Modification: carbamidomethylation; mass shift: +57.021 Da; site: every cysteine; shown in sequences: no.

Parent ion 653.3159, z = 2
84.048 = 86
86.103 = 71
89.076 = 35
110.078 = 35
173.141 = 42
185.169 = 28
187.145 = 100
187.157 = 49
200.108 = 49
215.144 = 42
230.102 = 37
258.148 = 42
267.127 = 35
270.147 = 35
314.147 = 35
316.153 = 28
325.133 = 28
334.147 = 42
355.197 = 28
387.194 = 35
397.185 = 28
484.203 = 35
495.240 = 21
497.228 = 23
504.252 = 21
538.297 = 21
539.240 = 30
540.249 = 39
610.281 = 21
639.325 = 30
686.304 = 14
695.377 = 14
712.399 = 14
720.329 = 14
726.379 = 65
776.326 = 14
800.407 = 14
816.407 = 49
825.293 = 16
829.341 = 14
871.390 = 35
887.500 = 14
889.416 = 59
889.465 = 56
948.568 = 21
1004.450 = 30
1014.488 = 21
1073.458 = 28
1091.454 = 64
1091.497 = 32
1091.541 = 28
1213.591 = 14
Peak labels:
y4	538.297
y5 +T	639.325
y6 +S	726.379
y7 +Y	889.465
y8 +D	1004.450
y9 +S	1091.497
b2 +TL	215.144
y9-H2O	1073.458
a2	187.145
internal LSD	316.153
Assignment: TLSDYSTYISR, probability 99%
Formula: C57H88N14O21; Theoretical neutral mass: 1304.6248 Da; Explained intensity: 24%; Cleavages seen: 6 of 10; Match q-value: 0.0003; Source protein: Flagellar hook-associated protein 2 (fliD, P96786); Position in protein: 66-76; Organism: Helicobacter pylori; Residues the ladder does not order: T1-L2, Y8-R11

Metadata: Sample conditions: organism: Helicobacter pylori. The sample was digested using trypsin.